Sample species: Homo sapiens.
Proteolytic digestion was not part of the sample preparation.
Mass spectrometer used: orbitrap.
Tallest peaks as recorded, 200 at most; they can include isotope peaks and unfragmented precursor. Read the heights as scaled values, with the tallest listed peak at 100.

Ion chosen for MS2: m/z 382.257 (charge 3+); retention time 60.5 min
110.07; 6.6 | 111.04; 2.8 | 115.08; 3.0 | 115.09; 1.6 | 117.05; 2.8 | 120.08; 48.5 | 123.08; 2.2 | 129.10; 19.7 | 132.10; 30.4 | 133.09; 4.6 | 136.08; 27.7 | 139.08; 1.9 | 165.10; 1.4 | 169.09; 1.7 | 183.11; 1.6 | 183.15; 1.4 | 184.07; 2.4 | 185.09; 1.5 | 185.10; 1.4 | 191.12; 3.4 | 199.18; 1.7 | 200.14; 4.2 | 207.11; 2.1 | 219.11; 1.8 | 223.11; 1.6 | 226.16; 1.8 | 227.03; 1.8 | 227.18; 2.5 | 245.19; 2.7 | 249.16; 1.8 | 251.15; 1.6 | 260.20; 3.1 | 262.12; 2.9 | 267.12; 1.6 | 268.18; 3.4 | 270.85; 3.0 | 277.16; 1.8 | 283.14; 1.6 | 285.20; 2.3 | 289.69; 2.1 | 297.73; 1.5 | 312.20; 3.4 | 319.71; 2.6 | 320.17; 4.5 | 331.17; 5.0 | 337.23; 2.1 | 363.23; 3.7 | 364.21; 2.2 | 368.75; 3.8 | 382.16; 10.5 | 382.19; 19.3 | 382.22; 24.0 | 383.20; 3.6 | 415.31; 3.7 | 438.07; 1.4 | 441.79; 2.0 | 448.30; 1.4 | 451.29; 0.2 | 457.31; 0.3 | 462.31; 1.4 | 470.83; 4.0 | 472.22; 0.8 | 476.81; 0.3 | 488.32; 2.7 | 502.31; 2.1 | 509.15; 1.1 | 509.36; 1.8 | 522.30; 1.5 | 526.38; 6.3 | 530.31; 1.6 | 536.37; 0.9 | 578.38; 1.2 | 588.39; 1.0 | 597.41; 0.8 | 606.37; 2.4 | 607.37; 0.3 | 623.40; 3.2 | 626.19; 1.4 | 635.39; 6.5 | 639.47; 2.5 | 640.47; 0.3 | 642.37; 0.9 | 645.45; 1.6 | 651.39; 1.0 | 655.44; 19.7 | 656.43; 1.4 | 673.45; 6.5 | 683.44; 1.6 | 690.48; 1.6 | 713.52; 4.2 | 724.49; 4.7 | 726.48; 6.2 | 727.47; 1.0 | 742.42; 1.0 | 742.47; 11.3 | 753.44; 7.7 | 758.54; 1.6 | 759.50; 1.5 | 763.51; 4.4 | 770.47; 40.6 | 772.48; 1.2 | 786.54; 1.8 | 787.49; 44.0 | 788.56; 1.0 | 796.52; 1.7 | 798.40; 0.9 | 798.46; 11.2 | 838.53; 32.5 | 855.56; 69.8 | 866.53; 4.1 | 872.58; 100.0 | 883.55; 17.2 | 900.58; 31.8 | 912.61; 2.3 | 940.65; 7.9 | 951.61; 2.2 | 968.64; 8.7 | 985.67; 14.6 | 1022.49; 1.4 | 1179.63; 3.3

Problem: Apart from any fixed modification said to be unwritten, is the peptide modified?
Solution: No, none to report.

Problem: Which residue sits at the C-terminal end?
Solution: Leucine or isoleucine, L/I.

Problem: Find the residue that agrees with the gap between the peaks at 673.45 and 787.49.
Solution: The residue matching the gap of 114.04 is asparagine (N), residue mass 114.04.

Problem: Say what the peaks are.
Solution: 120.08 [immonium F], 132.10 [y1], 227.18 [y2-H2O], 245.19 [y2], 268.18 [b2-NH3], 285.20 [b2], 337.23 [b5(2+)], 441.79 [b7-H2O(2+)], 509.36 [b4-NH3], 526.38 [b4], 645.45 [a5], 655.44 [b5-H2O], 656.43 [b5-NH3], 673.45 [b5], 759.50 [a6], 770.47 [b6-NH3], 787.49 [b6], 872.58 [a7], 883.55 [b7-NH3], 900.58 [b7]

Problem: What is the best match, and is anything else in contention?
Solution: KRLKFNILL
Confidence in the match: 99%

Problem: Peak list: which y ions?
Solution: y1 and y2.

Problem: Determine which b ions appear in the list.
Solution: b2, b4, b5, b6 and b7.